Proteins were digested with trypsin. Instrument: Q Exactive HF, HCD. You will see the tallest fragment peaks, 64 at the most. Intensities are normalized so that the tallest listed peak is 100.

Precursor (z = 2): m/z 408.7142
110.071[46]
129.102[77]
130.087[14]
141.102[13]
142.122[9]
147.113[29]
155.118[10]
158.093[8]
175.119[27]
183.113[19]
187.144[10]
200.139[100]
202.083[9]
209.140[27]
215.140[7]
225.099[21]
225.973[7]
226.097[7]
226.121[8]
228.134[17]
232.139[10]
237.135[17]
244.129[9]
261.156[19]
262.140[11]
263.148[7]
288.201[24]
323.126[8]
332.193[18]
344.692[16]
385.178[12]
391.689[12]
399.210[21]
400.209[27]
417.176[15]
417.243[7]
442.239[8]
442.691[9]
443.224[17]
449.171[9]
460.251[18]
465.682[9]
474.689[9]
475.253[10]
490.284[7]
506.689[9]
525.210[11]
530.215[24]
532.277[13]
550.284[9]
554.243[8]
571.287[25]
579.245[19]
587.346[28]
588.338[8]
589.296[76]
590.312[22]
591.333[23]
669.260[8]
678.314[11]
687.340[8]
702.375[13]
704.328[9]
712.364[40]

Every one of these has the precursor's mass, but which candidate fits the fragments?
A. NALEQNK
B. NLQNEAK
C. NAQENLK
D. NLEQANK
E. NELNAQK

D = NLEQANK. Ion types: b and y; matched: 3 for A, 4 for B, 2 for C, 7 for D and 3 for E.

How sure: 0.99
Annotation:
  200.139 a2
  129.102 y1-H2O
  589.296 y5
  147.113 y1
  571.287 y5-H2O
  261.156 y2
  332.193 y3
  460.251 y4
  228.134 b2
  443.224 y4-NH3
  130.087 y1-NH3
  702.375 y6
  244.129 y2-NH3
  442.239 y4-H2O